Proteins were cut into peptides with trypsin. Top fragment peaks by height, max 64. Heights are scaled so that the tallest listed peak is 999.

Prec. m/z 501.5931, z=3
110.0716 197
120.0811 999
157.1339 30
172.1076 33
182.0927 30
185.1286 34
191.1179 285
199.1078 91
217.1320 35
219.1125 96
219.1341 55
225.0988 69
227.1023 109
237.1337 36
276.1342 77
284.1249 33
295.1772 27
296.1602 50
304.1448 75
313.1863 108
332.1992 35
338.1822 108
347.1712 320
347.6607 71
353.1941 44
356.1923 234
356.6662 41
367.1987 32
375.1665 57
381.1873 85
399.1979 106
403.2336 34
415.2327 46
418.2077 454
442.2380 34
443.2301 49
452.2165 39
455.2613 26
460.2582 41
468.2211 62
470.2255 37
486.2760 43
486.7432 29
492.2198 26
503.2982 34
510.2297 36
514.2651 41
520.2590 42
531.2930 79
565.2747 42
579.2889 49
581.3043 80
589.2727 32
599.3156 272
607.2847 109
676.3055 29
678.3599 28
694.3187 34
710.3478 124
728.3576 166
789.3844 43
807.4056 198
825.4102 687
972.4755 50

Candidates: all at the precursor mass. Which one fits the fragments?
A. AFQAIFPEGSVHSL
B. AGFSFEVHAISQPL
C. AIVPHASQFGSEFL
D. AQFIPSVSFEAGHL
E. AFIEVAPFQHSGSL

Option: A; peptide: AFQAIFPEGSVHSL. Counting the matched b and y ions gives 13 for A, 2 for B, 2 for C, 2 for D and 3 for E.

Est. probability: 0.99
Matched peaks:
| m/z | ion |
|---|---|
| 120.0811 | immonium F |
| 825.4102 | y8 |
| 418.2077 | b4 |
| 347.1712 | b3 |
| 191.1179 | a2 |
| 599.3156 | y6 |
| 356.1923 | y3 |
| 807.4056 | y8-H2O |
| 110.0716 | immonium H |
| 728.3576 | y7 |
| 710.3478 | y7-H2O |
| 607.2847 | internal PEGSVH |
| 227.1023 | internal PE |
| 338.1822 | y3-H2O |
| 313.1863 | internal QAI |
| 219.1125 | b2 |
| 199.1078 | internal PE-CO |
| 381.1873 | internal GSVH |
| 581.3043 | y6-H2O |
| 531.2930 | b5 |
| 276.1342 | internal FQ |
| 225.0988 | internal HS |
| 219.1341 | y2 |
| 972.4755 | y9 |
| 514.2651 | b5-NH3 |
| 460.2582 | internal FQAI |
| 470.2255 | internal PEGSV |
| 237.1337 | internal VH |
| 332.1992 | internal AIF |
| 503.2982 | a5 |
| 185.1286 | internal AI |
| 284.1249 | internal PEG |
| 157.1339 | internal AI-CO |
| 486.7432 | y9^2+ |
| 678.3599 | b6 |
| 455.2613 | y4 |